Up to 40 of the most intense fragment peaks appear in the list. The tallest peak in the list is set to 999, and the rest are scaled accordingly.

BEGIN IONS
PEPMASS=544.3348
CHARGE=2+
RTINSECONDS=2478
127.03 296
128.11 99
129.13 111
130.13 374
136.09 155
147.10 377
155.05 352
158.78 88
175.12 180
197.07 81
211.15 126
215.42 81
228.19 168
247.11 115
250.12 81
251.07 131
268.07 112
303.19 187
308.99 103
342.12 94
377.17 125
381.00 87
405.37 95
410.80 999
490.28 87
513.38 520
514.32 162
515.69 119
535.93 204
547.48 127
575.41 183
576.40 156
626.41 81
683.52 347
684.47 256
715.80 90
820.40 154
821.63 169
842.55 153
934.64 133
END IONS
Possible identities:
1. GPLHGIPLGVK 99%
Elemental formula: C51H86N14O12
Monoisotopic mass: 1086.6550 Da
Mass error: +0.1 ppm
Share of listed intensity explained: 65%
Assignments: y8²⁺ (410.80), y5 (513.38), y1 (147.10), y1-NH3 (130.13), b2 (155.05), y7 (683.52), a2 (127.03), y3 (303.19), b6 (575.41), y2-H2O (228.19), y5 13C (514.32), y8 (820.40), b9 (842.55), a4 (377.17), b3 (268.07), y1-H2O (129.13), b4 (405.37), y6 (626.41), b3-H2O (250.12)

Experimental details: Material from Mycolicibacterium smegmatis was analysed. The sample: material: whole cells; medium: Middlebrook 7H9; time: mid-exponential phase (OD600 0.8); genotype: wild type. The proteins were cleaved with trypsin. Instrument | Orbitrap Fusion. MS2 resolution: low (0.5 m/z tolerance).